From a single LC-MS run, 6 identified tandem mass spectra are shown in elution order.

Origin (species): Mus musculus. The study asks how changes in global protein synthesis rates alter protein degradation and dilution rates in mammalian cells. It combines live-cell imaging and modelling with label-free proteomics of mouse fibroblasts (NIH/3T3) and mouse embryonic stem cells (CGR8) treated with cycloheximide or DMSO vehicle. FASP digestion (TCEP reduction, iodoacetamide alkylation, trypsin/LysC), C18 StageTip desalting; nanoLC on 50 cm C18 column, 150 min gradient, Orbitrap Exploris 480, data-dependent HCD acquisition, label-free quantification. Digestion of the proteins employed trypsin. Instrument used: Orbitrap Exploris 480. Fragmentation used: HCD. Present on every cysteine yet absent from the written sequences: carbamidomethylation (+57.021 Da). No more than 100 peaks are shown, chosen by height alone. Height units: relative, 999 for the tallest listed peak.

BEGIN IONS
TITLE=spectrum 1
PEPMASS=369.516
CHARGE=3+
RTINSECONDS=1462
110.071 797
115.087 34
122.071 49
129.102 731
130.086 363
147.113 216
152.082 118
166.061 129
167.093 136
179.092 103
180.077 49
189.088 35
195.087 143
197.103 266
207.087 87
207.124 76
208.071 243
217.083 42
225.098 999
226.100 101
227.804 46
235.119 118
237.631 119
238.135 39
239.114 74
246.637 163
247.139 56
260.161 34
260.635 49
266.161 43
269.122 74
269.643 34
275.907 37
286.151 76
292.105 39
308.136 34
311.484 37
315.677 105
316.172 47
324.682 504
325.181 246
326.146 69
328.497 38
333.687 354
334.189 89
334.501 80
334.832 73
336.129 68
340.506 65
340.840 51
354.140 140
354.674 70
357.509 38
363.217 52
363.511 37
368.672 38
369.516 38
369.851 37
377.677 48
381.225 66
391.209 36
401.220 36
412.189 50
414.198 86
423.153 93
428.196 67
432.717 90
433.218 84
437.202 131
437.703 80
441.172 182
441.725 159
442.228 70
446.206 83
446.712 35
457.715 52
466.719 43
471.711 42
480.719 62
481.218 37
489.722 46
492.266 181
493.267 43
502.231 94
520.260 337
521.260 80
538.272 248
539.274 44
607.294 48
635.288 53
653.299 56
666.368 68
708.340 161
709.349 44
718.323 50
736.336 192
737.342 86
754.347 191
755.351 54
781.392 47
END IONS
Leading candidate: SHTDERPHK
How sure: 99%
Mods: none
Molecular formula: C45H71N17O16
Calculated mass: 1105.5265 Da
Bond coverage: 7 of 8
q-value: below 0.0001
Peak assignments:
* 110.071 = immonium H
* 129.102 = y1-H2O
* 130.086 = y1-NH3
* 147.113 = y1
* 189.088 = TD-CO internal
* 197.103 = a2
* 207.087 = b2-H2O
* 207.124 = PH-CO internal
* 217.083 = TD internal
* 225.098 = b2
* 226.100 = b2 13C
* 235.119 = PH internal
* 239.114 = HT internal
* 266.161 = y2-H2O
* 286.151 = ER internal
* 308.136 = b3-H2O
* 324.682 = y5-H2O²⁺
* 325.181 = y5-H2O²⁺ 13C
* 326.146 = b3
* 333.687 = y5²⁺
* 334.189 = y5²⁺ 13C
* 336.129 = HTD-H2O internal
* 340.506 = y8³⁺
* 340.840 = y8³⁺ 13C
* 354.140 = HTD internal
* 363.217 = y3-H2O
* 363.511 = precursor-H2O³⁺
* 369.516 = precursor³⁺
* 369.851 = precursor³⁺ 13C
* 381.225 = y3
* 412.189 = b7²⁺
* 432.717 = y7-H2O²⁺
* 433.218 = y7-H2O²⁺ 13C
* 441.172 = b4
* 441.725 = y7²⁺
* 442.228 = y7²⁺ 13C
* 471.711 = b8-H2O²⁺
* 480.719 = b8²⁺
* 481.218 = b8²⁺ 13C
* 520.260 = ERPH internal
* 521.260 = ERPH internal 13C
* 666.368 = y5
* 781.392 = y6

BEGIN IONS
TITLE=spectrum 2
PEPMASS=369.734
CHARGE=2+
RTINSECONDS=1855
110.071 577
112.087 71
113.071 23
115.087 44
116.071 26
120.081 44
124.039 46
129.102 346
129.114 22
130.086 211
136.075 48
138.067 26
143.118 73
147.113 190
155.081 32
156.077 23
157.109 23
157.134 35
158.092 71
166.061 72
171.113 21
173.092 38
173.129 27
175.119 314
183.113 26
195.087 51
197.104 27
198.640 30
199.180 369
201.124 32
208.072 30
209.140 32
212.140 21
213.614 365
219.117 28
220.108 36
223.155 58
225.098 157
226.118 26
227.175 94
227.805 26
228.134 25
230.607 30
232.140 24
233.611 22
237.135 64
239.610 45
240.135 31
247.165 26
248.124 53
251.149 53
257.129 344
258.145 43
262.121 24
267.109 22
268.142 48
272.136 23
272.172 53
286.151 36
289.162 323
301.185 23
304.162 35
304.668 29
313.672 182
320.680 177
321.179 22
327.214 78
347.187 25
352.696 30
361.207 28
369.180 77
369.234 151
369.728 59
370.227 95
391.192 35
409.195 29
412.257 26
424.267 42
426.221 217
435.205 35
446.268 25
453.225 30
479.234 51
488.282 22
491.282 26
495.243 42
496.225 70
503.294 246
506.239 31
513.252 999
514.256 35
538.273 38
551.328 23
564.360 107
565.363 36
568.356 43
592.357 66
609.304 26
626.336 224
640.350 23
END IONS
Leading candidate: AVRPPAK
How sure: 85%
Mods: none
Molecular formula: C33H59N11O8
Calculated mass: 737.4548 Da
Bond coverage: 4 of 6
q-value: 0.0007
Peak assignments:
* 112.087 = immonium R-NH3
* 129.102 = y1-H2O
* 129.114 = immonium R
* 130.086 = y1-NH3
* 143.118 = a2
* 147.113 = y1
* 171.113 = b2
* 201.124 = y2-NH3
* 327.214 = b3
* 412.257 = y4
* 424.267 = b4
* 551.328 = y5-NH3
* 564.360 = a6
* 565.363 = a6 13C
* 568.356 = y5
* 592.357 = b6

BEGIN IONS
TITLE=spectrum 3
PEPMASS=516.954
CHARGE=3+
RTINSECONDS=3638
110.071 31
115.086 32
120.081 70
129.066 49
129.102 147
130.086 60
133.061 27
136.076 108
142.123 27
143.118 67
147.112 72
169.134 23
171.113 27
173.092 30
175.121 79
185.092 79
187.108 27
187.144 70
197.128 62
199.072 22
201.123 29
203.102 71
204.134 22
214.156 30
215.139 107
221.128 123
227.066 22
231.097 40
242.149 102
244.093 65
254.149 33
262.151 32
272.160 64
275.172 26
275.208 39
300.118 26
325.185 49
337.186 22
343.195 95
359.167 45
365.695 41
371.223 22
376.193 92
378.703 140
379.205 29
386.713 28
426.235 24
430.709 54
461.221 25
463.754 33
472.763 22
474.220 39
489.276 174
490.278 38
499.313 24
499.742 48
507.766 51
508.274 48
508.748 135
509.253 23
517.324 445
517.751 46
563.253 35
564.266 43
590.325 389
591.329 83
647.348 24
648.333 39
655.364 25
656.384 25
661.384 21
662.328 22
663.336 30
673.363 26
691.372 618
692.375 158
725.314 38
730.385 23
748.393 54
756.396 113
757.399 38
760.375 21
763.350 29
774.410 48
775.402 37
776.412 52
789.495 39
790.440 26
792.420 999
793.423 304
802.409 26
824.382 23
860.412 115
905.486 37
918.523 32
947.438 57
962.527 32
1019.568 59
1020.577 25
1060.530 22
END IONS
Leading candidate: ITESVTETAQTIKK
How sure: 90%
Mods: none
Molecular formula: C66H117N17O25
Calculated mass: 1547.8407 Da
Bond coverage: 7 of 13
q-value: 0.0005
Peak assignments:
* 129.102 = y1-H2O
* 130.086 = y1-NH3
* 147.112 = y1
* 187.144 = a2
* 197.128 = b2-H2O
* 215.139 = b2
* 275.208 = y2
* 760.375 = b7
* 789.495 = y7
* 918.523 = y8
* 1019.568 = y9
* 1020.577 = y9 13C
* 1060.530 = b10

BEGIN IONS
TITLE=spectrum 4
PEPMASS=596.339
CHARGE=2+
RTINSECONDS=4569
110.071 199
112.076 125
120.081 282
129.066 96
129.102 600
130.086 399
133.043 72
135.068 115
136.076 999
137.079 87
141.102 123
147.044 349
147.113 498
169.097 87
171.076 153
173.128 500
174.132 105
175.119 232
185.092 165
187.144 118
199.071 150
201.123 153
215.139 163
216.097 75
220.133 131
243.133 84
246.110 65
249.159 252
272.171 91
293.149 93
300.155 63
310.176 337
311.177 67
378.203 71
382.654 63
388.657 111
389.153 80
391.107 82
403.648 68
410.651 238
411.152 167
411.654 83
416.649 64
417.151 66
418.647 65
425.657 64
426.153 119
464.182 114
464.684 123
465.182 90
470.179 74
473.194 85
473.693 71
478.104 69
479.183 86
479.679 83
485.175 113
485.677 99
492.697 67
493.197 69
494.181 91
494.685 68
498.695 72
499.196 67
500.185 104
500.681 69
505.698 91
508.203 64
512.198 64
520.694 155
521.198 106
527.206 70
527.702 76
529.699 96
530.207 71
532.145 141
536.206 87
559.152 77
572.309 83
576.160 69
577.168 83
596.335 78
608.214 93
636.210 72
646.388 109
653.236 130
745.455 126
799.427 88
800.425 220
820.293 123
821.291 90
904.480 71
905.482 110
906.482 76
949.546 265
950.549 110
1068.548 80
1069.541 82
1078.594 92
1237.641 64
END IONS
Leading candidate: IEGFVETLKR
How sure: 90%
Mods: none
Molecular formula: C54H90N14O16
Calculated mass: 1190.6659 Da
Bond coverage: 6 of 9
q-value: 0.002
Peak assignments:
* 120.081 = immonium F
* 175.119 = y1
* 215.139 = a2
* 243.133 = b2
* 300.155 = b3
* 596.335 = precursor²⁺
* 646.388 = y5
* 745.455 = y6
* 949.546 = y8
* 950.549 = y8 13C
* 1078.594 = y9

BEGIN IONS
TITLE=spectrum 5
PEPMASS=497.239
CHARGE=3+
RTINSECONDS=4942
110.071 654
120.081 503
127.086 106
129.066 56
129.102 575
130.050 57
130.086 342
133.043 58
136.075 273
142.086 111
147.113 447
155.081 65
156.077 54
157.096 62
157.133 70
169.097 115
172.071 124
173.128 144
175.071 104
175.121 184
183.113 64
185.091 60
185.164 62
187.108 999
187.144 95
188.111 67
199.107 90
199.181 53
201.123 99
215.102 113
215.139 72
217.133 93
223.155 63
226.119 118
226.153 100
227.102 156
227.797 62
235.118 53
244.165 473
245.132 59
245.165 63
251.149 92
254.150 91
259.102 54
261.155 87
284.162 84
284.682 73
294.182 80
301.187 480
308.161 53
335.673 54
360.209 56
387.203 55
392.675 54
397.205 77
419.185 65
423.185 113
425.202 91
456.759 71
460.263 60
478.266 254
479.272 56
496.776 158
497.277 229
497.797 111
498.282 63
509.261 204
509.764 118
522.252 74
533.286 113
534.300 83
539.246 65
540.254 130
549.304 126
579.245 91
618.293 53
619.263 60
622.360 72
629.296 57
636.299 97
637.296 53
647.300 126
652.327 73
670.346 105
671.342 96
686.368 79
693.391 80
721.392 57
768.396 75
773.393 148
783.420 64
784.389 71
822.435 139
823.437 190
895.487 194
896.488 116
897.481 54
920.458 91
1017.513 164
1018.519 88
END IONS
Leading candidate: DVNGSPFSHAPSFK
How sure: 99%
Mods: none
Molecular formula: C67H96N18O21
Calculated mass: 1488.6997 Da
Bond coverage: 9 of 13
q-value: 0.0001
Peak assignments:
* 110.071 = immonium H
* 120.081 = immonium F
* 129.102 = y1-H2O
* 130.086 = y1-NH3
* 147.113 = y1
* 187.108 = a2
* 188.111 = a2 13C
* 215.102 = b2
* 259.102 = NGS internal
* 294.182 = y2
* 387.203 = y7²⁺
* 478.266 = y4
* 479.272 = y4 13C
* 509.261 = y9²⁺
* 509.764 = y9²⁺ 13C
* 540.254 = PFSHA internal
* 549.304 = y5
* 629.296 = y12-H2O²⁺
* 686.368 = y6
* 773.393 = y7
* 920.458 = y8
* 1017.513 = y9
* 1018.519 = y9 13C

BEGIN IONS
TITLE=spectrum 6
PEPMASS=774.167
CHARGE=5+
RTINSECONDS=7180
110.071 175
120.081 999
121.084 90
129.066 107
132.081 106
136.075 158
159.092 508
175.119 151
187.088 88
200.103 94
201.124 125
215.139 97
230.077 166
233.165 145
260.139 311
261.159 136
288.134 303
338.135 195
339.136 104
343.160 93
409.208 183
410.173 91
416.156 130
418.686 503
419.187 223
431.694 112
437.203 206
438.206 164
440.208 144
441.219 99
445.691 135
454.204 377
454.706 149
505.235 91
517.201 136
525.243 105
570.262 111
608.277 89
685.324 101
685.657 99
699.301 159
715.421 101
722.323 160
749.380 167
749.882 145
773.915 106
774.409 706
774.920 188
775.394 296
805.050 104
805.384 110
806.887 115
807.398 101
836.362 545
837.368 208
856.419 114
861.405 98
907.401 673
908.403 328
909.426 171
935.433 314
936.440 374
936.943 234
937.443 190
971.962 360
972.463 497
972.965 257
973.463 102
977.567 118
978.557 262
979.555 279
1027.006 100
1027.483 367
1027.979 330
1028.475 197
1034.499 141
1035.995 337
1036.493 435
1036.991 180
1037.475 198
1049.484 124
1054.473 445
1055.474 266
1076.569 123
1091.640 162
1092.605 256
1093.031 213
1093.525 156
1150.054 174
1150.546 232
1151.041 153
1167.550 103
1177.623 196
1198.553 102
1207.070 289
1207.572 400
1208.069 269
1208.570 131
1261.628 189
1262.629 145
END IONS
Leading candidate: AQAHAENNAFITWNDIQACVDHVNLVVHEEHER
How sure: 99%
Mods: only the fixed ones
Molecular formula: C166H248N52O54S
Calculated mass: 3865.7979 Da
Bond coverage: 22 of 32
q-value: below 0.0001
Peak assignments:
* 110.071 = immonium H
* 120.081 = immonium F
* 121.084 = immonium F 13C
* 159.092 = immonium W
* 175.119 = y1
* 200.103 = b2
* 215.139 = IT internal
* 230.077 = ND internal
* 233.165 = FI-CO internal
* 260.139 = TW-CO internal
* 261.159 = FI internal
* 288.134 = TW internal
* 343.160 = NDI internal
* 410.173 = b8-NH3²⁺
* 416.156 = WND internal
* 418.686 = b8²⁺
* 419.187 = b8²⁺ 13C
* 441.219 = y3
* 445.691 = b9-NH3²⁺
* 454.204 = b9²⁺
* 454.706 = b9²⁺ 13C
* 517.201 = TWND internal
* 570.262 = y4
* 608.277 = b6
* 699.301 = y5
* 722.323 = b7
* 749.380 = y12²⁺
* 749.882 = y12²⁺ 13C
* 805.050 = y20³⁺
* 805.384 = y20³⁺ 13C
* 806.887 = y13²⁺
* 836.362 = b8
* 837.368 = b8 13C
* 856.419 = y14²⁺
* 907.401 = b9
* 908.403 = b9 13C
* 935.433 = y7
* 936.440 = y15²⁺
* 936.943 = y15²⁺ 13C
* 937.443 = y15²⁺ 13C2
* 971.962 = y16²⁺
* 972.463 = y16²⁺ 13C
* 972.965 = y16²⁺ 13C2
* 973.463 = y16²⁺ 13C3
* 1027.483 = y17-NH3²⁺
* 1027.979 = y17-NH3²⁺ 13C
* 1028.475 = y17-NH3²⁺ 13C2
* 1034.499 = y8
* 1035.995 = y17²⁺
* 1036.493 = y17²⁺ 13C
* 1036.991 = y17²⁺ 13C2
* 1054.473 = b10
* 1055.474 = b10 13C
* 1150.054 = y19²⁺
* 1150.546 = y19²⁺ 13C
* 1151.041 = y19²⁺ 13C2
* 1167.550 = b11
* 1198.553 = y20-NH3²⁺
* 1207.070 = y20²⁺
* 1207.572 = y20²⁺ 13C
* 1208.069 = y20²⁺ 13C2
* 1208.570 = y20²⁺ 13C3
* 1261.628 = y10
* 1262.629 = y10 13C